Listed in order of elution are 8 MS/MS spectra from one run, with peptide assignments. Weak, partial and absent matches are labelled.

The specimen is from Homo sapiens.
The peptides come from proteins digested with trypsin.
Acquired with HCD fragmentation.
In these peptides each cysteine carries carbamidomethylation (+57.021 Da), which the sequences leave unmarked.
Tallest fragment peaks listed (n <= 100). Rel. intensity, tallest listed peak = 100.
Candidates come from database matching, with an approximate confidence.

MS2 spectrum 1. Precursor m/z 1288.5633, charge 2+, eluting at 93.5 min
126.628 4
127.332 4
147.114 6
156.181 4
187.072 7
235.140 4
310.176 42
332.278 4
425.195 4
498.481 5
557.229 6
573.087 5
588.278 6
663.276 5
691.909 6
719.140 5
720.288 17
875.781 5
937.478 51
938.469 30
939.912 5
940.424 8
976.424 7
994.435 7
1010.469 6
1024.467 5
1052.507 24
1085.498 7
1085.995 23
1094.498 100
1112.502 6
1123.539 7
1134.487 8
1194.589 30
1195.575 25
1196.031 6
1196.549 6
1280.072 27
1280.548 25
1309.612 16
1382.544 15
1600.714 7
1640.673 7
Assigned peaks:
147.11,y1
187.07,b2
310.18,y2
425.20,y3
557.23,b6
588.28,internal PAYQQ
720.29,b7
937.48,y7
976.42,b9
1010.47,y16 2+
1052.51,y8
1085.50,y18-H2O 2+
1086.00,y18-NH3 2+
1094.50,y18 2+
1123.54,y9
1194.59,y10
1280.07,p-NH3 2+
1309.61,y11
1382.54,b12
1600.71,y13
Matches:
1) GESDPAYQQYQDAAN[Deamidated]NLREDYK (95%)

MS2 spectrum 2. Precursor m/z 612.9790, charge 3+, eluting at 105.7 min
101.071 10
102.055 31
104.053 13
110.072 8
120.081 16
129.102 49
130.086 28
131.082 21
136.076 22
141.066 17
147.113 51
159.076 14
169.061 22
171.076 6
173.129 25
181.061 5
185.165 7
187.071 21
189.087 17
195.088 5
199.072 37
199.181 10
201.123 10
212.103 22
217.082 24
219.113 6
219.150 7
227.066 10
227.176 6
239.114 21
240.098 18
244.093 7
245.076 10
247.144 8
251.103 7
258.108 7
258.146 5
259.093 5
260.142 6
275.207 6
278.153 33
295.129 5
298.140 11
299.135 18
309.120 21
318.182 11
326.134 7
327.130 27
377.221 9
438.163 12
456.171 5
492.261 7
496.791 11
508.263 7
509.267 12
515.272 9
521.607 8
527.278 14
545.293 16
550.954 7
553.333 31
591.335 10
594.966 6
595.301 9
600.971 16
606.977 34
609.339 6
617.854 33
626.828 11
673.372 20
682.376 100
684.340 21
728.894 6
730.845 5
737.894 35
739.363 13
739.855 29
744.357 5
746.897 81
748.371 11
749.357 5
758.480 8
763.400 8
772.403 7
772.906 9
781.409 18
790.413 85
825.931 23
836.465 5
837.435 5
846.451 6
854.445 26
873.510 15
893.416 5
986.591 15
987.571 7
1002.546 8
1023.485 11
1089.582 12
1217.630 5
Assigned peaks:
102.06,a1
104.05,imm(M)
129.10,y1-H2O
130.09,y1-NH3
147.11,y1
159.08,a2
169.06,b2-H2O
173.13,internal LS-CO
187.07,b2
189.09,internal SE-CO
199.07,internal SE-H2O
201.12,internal LS
217.08,internal SE
240.10,b3-H2O
258.11,b3
259.09,internal EE
260.14,y2-H2O
278.15,y2
327.13,b4-H2O
377.22,y3
456.17,b5-H2O
496.79,y8 2+
508.26,y4
527.28,y13 3+
550.95,y14 3+
553.33,y9 2+
606.98,p-H2O 3+
609.34,y10-NH3 2+
617.85,y10 2+
673.37,y11-H2O 2+
682.38,y11 2+
737.89,y12-H2O 2+
746.90,y12 2+
781.41,y13-H2O 2+
790.41,y13 2+
825.93,y14 2+
854.45,y15 2+
Matches:
1) EGASEEEIRLSKMVMK (99%)

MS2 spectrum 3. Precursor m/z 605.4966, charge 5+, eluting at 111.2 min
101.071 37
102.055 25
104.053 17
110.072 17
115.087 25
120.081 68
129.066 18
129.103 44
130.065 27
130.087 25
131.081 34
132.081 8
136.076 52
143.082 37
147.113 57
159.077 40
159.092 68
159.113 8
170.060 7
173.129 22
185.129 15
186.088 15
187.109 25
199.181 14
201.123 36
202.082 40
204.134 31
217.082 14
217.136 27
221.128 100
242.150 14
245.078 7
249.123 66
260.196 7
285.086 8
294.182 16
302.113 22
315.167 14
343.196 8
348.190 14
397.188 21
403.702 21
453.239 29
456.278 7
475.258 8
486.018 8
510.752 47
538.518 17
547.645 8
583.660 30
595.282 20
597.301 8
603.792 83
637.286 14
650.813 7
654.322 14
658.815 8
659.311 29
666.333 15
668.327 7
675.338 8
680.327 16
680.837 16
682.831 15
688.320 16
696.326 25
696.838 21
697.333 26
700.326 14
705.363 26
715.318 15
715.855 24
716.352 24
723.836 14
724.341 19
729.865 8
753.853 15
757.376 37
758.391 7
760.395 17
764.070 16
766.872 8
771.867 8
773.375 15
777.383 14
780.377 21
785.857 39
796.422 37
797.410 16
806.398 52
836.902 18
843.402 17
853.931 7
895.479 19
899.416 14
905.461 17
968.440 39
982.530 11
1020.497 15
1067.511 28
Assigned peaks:
101.07,imm(Q)
102.06,imm(E)
110.07,imm(H)
120.08,imm(F)
129.10,y1-H2O
130.09,y1-NH3
131.08,internal TG-CO
147.11,y1
159.08,internal TG
159.09,y4 3+
173.13,internal VT-CO
186.09,internal GQ
187.11,y2-NH3
201.12,internal VT
204.13,y2
221.13,a2
249.12,b2
302.11,internal WD
348.19,b3
403.70,y7 2+
453.24,y8 2+
475.26,y4
510.75,y9 2+
595.28,y10-NH3 2+
603.79,y10 2+
658.82,y11-H2O 2+
659.31,y11-NH3 2+
680.33,b12 2+
688.32,y6-NH3
696.33,y12 2+
705.36,y6
715.86,b13 2+
716.35,b13 2+ M+1
757.38,b14-H2O 2+
806.40,y7
836.90,b16-NH3 2+
905.46,y8
1020.50,y9
Matches:
1) TFVSSVNKHPDFATTGQWDVTTERDGK (99%)

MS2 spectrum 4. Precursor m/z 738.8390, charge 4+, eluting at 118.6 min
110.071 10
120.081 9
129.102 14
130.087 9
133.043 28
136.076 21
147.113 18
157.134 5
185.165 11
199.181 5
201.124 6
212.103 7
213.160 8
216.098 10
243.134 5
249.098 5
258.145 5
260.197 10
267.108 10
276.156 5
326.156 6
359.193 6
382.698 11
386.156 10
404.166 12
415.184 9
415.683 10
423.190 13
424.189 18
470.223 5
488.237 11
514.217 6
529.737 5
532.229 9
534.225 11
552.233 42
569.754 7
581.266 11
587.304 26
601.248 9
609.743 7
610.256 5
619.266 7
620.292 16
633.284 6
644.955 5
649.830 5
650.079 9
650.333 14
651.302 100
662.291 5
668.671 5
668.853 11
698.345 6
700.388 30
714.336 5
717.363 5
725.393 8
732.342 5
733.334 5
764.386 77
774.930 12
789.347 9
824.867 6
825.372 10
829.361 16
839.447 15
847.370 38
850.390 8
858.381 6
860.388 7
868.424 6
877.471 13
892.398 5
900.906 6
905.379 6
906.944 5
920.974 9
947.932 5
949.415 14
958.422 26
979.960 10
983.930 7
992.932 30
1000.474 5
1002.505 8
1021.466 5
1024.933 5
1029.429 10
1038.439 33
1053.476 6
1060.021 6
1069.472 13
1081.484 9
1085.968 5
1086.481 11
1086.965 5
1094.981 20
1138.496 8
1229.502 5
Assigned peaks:
110.07,imm(H)
129.10,y1-H2O
130.09,y1-NH3
133.04,imm(C(cam))
147.11,y1
185.17,internal LV-CO
201.12,internal SL
212.10,y3 2+
213.16,internal LV
216.10,internal QS
249.10,b2-H2O
258.15,y2-H2O
267.11,b2
276.16,y2
326.16,y5 2+
359.19,y3-CH4SO
382.70,y6 2+
386.16,b3-H2O
404.17,b3
415.18,b7-H2O 2+
415.68,b7-H2O 2+ M+1
423.19,y3
424.19,b7 2+
488.24,y4-CH4SO
514.22,b4-H2O
529.74,b9 2+
532.23,b4
534.23,y4-H2O
552.23,y4
587.30,y5-CH4SO
601.25,b5-H2O
619.27,b5
633.28,y5-H2O
651.30,y5
698.35,internal PRDLTD
700.39,y6-CH4SO
714.34,b6-H2O
732.34,b6
764.39,y6
829.36,b7-H2O
847.37,b7
850.39,b14 2+
877.47,y7
892.40,b15-NH3 2+
900.91,b15 2+
947.93,y15 2+
949.42,b16-H2O 2+
958.42,b16 2+
1029.43,b17-H2O 2+
1038.44,b17 2+
1053.48,y17 2+
1085.97,b18-H2O 2+
1094.98,b18 2+
Matches:
1) EHHQSLDPNCPRDLTDCLLVEM[Oxidation]EK (99%)

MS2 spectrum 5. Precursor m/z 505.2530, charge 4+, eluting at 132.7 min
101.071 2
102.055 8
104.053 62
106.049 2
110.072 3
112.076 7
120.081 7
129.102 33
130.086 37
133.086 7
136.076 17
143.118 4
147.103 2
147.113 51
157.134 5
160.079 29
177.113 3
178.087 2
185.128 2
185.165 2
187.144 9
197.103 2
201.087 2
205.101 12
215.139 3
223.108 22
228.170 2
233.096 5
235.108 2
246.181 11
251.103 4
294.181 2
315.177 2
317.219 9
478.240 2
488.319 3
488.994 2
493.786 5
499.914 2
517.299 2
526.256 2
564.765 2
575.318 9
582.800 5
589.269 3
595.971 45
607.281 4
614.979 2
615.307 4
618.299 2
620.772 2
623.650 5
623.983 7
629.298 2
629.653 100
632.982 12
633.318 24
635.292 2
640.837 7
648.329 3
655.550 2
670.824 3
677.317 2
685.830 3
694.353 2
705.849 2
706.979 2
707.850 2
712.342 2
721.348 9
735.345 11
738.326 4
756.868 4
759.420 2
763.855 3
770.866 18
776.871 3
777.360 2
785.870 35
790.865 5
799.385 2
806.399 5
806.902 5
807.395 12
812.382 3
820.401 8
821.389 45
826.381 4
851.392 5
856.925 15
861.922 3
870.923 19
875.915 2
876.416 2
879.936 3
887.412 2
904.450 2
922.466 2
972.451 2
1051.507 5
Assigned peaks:
102.06,imm(E)
104.05,imm(M)
129.10,y1-H2O
130.09,y1-NH3
136.08,imm(Y)
147.11,y1
157.13,internal LA-CO
185.13,internal LA
201.09,internal AE
205.10,a2
228.17,y2-H2O
233.10,b2
235.11,internal YA
246.18,y2
315.18,internal TGR
317.22,y3
478.24,internal TGRY
493.79,y9 2+
517.30,y5
575.32,y10 2+
595.97,y15 3+
629.65,y16 3+
640.84,y11 2+
738.33,b6
759.42,y7
851.39,b14 2+
Matches:
1) MTGRYEMYARELAEAVK (99%)

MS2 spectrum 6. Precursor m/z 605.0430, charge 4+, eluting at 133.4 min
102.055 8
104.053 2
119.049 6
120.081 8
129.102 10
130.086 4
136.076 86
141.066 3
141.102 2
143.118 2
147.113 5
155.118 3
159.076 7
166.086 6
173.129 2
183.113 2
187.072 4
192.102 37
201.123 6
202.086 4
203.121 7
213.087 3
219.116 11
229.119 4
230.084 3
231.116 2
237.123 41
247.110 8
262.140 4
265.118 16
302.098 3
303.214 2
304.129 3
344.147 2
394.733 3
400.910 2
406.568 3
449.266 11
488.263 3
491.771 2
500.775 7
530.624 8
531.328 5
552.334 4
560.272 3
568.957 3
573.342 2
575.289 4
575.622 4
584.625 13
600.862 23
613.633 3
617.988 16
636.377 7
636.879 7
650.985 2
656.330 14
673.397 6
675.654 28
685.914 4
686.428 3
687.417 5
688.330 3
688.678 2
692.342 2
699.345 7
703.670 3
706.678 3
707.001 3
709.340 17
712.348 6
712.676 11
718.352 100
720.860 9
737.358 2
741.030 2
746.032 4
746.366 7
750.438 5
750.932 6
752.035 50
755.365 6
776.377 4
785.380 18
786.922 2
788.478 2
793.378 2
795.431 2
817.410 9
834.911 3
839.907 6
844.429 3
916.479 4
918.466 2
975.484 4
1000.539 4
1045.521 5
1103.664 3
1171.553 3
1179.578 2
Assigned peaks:
102.06,imm(E)
120.08,imm(F)
129.10,y1-H2O
130.09,y1-NH3
136.08,imm(Y)
141.07,internal TG-H2O
147.11,y1
159.08,internal TG
173.13,internal TV-CO
183.11,internal TV-H2O
187.07,internal GE
201.12,internal TV
229.12,internal DL
237.12,a2
247.11,b2-H2O
265.12,b2
302.10,internal GED
304.13,b3-H2O
449.27,y11 3+
530.62,y13 3+
617.99,y15 3+
656.33,b16 3+
673.40,y11 2+
699.35,y17 3+
718.35,y18 3+
746.37,y6-NH3
752.04,y19 3+
786.92,y13-NH3 2+
795.43,y13 2+
844.43,y14-NH3 2+
Matches:
1) YTGEDFDEDLRTVLRRSGCK (90%)

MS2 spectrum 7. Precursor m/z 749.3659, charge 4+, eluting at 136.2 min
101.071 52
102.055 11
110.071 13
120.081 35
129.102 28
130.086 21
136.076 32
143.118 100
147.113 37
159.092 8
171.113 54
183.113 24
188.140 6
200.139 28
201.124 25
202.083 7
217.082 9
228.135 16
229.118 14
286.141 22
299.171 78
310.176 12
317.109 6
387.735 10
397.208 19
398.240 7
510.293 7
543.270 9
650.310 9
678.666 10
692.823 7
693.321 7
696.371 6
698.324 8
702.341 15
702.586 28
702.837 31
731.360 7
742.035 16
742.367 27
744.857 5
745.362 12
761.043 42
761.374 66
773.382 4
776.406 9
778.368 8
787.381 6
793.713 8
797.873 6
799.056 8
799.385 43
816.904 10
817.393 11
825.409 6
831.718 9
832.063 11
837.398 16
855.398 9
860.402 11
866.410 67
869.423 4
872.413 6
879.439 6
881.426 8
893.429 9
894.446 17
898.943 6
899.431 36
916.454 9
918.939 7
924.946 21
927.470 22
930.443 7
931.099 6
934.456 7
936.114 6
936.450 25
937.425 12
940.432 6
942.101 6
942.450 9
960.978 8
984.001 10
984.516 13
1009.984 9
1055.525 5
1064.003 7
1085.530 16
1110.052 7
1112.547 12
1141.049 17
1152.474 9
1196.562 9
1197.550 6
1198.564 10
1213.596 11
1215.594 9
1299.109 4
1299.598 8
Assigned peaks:
101.07,imm(Q)
102.06,imm(E)
129.10,y1-H2O
130.09,y1-NH3
136.08,imm(Y)
143.12,a2
147.11,y1
159.09,imm(W)
171.11,b2
183.11,internal LS-H2O
200.14,internal QV-CO
201.12,internal LS
202.08,internal SN
228.14,internal QV
299.17,b3
310.18,y2
317.11,internal SNN[Deamidated]
397.21,y3
398.24,b4
510.29,y4
543.27,y8 2+
696.37,y5
742.04,y18 3+
742.37,y18 3+ M+1
744.86,p-H2O 4+
761.04,y19 3+
761.37,y19 3+ M+1
799.39,y20 3+
825.41,y6
837.40,y21 3+
866.41,y22 3+
898.94,y14 2+
899.43,y23 3+
927.47,y15 2+
984.00,y16 2+
1085.53,y8
1112.55,y18 2+
1141.05,y19 2+
1196.56,y9-NH3
1198.56,b12
1213.60,y9
1299.11,y22 2+
Matches:
1) GIQVSNN[Deamidated]GPCLGSRKPDQPYEWLSYK (80%)
2) GIQVSN[Deamidated]NGPCLGSRKPDQPYEWLSYK (15%)

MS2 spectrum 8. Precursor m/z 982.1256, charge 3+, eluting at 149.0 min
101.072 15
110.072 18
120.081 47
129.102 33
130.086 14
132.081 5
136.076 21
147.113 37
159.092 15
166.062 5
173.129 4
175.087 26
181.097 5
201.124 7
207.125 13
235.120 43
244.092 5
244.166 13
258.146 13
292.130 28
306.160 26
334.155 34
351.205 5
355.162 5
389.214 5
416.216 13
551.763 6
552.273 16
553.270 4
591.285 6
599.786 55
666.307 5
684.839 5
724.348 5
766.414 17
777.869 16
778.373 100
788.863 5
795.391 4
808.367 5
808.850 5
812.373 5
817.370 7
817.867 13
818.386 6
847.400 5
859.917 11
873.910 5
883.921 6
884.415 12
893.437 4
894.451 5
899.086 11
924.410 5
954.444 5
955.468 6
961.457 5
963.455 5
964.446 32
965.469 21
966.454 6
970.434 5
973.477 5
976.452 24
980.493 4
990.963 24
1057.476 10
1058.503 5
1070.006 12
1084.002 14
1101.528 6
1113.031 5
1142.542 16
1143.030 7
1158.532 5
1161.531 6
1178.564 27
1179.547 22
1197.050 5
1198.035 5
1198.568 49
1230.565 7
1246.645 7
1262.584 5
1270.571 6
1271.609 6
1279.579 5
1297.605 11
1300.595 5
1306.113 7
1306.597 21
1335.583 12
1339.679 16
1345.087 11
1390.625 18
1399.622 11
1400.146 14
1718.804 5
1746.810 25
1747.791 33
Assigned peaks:
101.07,imm(Q)
110.07,imm(H)
120.08,imm(F)
129.10,y1-H2O
130.09,y1-NH3
136.08,imm(Y)
147.11,y1
159.09,imm(W)
207.13,internal PH-CO
235.12,internal PH
244.09,internal GEG
258.15,y2-NH3
306.16,a2
334.16,b2
389.21,y3
552.27,y4
599.79,y9 2+
666.31,b5
684.84,y11 2+
777.87,y13 2+
778.37,y6
788.86,b14 2+
808.37,b15-H2O 2+
808.85,b15-NH3 2+
817.37,b15 2+
847.40,y22 3+
873.91,b16 2+
883.92,y15 2+
884.42,y15 2+ M+1
893.44,b7
964.45,y7
976.45,p-NH3 3+
990.96,b18 2+
1084.00,b19 2+
1101.53,y8
1161.53,b10-NH3
1178.56,b10
1197.05,b21 2+
1198.57,y9
1270.57,y22 2+
1297.61,y23-NH3 2+
1306.11,y23 2+
1335.58,b23 2+
1390.63,b12
1399.62,b24 2+
1718.80,a16
1746.81,b16
Matches:
1) FWANFARNGNPN[Deamidated]GEGLPHWPEYNQK (95%)